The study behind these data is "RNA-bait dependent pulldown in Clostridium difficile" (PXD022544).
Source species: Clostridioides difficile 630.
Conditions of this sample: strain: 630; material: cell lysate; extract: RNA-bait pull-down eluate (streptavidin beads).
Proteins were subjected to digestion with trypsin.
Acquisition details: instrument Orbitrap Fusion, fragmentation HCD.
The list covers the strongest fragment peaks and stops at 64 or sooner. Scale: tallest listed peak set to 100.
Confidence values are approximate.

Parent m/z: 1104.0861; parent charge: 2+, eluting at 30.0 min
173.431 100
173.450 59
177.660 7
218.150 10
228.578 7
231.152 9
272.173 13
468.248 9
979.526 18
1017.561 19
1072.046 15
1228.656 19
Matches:
1) KLENAYFIGGPSAINDSVIAK [0.60]
Interpreted peaks: 1017.561: y10, 1228.656: y13, 979.526: b8, 218.150: y2, 468.248: b4-NH3